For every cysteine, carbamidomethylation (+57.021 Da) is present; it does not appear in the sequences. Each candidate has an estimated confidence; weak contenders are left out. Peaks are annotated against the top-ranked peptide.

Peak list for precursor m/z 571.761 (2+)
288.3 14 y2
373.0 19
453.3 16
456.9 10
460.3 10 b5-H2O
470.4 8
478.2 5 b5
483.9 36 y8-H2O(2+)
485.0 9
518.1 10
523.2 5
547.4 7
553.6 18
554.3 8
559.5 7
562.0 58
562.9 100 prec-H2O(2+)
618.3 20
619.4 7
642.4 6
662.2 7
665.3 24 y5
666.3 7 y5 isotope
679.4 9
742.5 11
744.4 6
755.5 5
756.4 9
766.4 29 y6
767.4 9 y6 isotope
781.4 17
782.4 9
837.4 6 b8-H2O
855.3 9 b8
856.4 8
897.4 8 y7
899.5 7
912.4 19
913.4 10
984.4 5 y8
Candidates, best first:
1. TGSMTFDDLR (0.99)
Modifications: none
Explained intensity: 45%
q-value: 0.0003
Precursor neutral mass: 1141.507 Da
Order taken from the database: T1-G2, F6-D8, L9-R10

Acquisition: Sample source (organism): Magallana gigas. Conditions of this sample: material: gill mitochondria; extract: phosphoprotein-enriched mitochondrial proteins. Protease: trypsin. Fragmentation: CID. Fragment tolerance: 0.5 m/z.